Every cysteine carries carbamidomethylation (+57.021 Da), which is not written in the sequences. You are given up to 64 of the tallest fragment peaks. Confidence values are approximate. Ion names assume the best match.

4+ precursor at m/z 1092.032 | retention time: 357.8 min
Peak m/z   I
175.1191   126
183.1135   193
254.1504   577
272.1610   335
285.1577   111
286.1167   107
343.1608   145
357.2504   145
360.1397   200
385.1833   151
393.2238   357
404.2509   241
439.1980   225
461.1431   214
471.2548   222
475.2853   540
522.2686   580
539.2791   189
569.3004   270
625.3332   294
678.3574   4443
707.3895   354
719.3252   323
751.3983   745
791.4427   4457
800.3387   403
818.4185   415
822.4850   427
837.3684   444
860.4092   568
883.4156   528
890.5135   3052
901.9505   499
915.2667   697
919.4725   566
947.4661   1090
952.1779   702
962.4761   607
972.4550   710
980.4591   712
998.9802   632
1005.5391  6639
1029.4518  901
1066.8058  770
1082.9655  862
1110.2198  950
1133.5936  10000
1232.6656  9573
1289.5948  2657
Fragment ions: y1 175.1191, b2-H2O 183.1135, b3-H2O 254.1504, b3 272.1610, internal-LGN 285.1577, internal-GNN 286.1167, internal-VQD 343.1608, internal-ETE 360.1397, internal-GNNV 385.1833, y3 393.2238, internal-ACND 461.1431, y4 522.2686, b6-NH3 539.2791, y6 678.3574, y7 791.4427, y8 890.5135, y9 1005.5391, y10 1133.5936, y11 1232.6656
Interpretation: LSALGNNVACNDYVALLHTDM[Oxidation]DKETEEIVQDVLGVEAFR, probable, 90%
Modified residues: oxidation on M21 | Monoisotopic mass: 4364.0941 Da | Explained intensity: 69% | Bond coverage: 10 of 38 | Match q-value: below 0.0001

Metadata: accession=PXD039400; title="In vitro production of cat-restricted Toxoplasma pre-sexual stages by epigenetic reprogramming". The study's record names Homo sapiens and Toxoplasma gondii RH. The sample: strain: RH AP2XII-1 mAID / AP2XI-2 mAID; material: infected human foreskin fibroblast cells; genotype: AP2XII-1 and AP2XI-2 conditional double knockdown (auxin-inducible degron); treatment: indole-3-acetic acid (AP2 depletion); time: 48 h; medium: DMEM with 10% fetal bovine serum. Proteins were digested with trypsin. Acquisition instrument: Q Exactive HF.